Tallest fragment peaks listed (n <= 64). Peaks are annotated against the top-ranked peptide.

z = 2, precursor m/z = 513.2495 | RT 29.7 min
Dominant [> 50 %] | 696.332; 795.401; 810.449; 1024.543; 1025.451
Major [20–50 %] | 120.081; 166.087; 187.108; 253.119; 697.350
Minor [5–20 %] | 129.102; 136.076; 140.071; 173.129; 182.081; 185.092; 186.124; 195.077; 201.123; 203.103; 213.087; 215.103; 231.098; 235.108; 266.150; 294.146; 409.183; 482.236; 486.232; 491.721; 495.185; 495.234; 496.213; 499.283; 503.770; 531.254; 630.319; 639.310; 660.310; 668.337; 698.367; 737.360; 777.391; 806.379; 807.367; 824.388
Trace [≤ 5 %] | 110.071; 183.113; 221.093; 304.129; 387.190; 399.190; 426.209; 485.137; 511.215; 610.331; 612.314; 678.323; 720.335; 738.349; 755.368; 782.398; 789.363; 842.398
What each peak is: 120.08 [Imm-F], 166.09 [y1+], 173.13 [int(TV-CO)], 183.11 [int(TV-H2O)], 186.12 [int(GK)], 201.12 [int(TV)], 203.10 [a2+], 213.09 [b2-H2O+], 231.10 [b2+], 235.11 [y2-H2O+], 253.12 [y2+], 387.19 [b4+], 511.22 [y5+], 639.31 [y6+], 668.34 [b7-H2O+], 678.32 [y7-H2O+], 696.33 [y7+], 755.37 [b8-H2O+], 777.39 [y8-H2O+], 795.40 [y8+], 842.40 [b9-H2O+]
Best hit: ETVGKNGSSF (99%)
Elemental formula: C43H68N12O17
Calculated mass: 1024.4825 Da
Mass error: +1.9 ppm
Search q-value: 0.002
Protein: WD repeat-containing protein 25 (WDR25, Q64LD2)
Order taken from the database: E1-T2, N6-S8

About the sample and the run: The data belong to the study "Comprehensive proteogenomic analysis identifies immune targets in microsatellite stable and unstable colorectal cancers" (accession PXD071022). The biological material was derived from Homo sapiens. Recorded for this sample: material: primary tumor tissue (large intestine); clinical group: colorectal adenocarcinoma; extract: HLA class I peptides (W6/32 immunoprecipitation). These peptides were analyzed without prior protease digestion. Data were collected on Orbitrap Ascend.